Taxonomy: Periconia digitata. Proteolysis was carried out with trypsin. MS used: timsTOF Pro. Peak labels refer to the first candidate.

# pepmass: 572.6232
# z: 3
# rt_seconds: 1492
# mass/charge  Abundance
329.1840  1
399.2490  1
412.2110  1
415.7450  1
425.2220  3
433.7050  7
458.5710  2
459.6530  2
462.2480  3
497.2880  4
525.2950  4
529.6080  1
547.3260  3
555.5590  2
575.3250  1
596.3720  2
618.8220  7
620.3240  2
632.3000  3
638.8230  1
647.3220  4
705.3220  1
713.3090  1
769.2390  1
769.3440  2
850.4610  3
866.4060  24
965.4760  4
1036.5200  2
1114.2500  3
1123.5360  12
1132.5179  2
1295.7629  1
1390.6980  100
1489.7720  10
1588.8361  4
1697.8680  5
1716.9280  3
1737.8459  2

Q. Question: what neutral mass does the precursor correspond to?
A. M = (m/z − 1.00728) × 3 = 1714.848 Da.

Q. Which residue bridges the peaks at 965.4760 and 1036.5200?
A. A residue mass of 71.0371, that of alanine (A), matches the observed gap of 71.0440.

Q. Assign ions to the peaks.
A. 632.3000 (y5); 769.3440 (y6 +H); 866.4060 (y7 +P); 433.7050 (y7 2+); 965.4760 (y8 +V); 1036.5200 (y9 +A); 1123.5360 (y10 +S); 618.8220 (y11 2+ +I); 647.3220 (y12 2+ +G); 1390.6980 (y13 +P); 1489.7720 (y14 +V); 529.6080 (y15 3+ +P); 850.4610 (b9); 638.8230 (y12-NH3 2+); 575.3250 (b6-H2O)

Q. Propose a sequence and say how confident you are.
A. {"EPVPGISAVPHDDNLR": 0.99}